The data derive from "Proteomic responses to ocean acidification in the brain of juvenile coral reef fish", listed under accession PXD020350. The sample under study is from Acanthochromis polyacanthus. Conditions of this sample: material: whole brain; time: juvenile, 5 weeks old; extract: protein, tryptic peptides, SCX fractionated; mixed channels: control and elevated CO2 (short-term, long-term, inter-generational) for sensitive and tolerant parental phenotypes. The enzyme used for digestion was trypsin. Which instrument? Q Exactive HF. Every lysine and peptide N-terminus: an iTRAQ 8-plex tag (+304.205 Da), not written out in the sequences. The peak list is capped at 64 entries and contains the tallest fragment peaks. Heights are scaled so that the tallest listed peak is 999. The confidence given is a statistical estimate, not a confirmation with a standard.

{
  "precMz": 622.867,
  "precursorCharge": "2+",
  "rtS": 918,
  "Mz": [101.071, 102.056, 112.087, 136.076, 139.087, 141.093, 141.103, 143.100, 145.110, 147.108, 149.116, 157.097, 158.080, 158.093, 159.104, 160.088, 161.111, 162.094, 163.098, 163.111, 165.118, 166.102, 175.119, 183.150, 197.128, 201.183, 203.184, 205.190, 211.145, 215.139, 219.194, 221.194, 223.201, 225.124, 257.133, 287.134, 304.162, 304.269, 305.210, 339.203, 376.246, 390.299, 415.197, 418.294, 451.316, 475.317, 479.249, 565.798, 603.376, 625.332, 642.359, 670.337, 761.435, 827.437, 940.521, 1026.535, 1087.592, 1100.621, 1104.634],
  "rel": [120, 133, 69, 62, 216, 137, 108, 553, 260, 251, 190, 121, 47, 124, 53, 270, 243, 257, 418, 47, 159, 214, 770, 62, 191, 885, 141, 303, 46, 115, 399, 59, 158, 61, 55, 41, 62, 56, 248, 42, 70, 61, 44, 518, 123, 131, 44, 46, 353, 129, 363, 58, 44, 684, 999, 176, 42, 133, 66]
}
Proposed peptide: LGQPIQER [high, 98%]
Modified residues: only the fixed ones
Formula: C47[13C]7H93N16[15N]O16
Monoisotopic mass: 1243.7191 Da
Matched intensity: 31%
Cleavages seen: 5 of 7
Protein match: Heat shock protein 4b (A0A3Q1GC59)
Organism: Acanthochromis polyacanthus
Peaks accounted for:
175.119	y1
304.162	y2
642.359	y5
827.437	y7
418.294	b1
475.317	b2
603.376	b3
158.093	y1-NH3
287.134	y2-NH3
415.197	y3-NH3
625.332	y5-NH3
390.299	a1
339.203	internal QPI
101.071	Q immonium
102.056	E immonium
112.087	R-NH3 immonium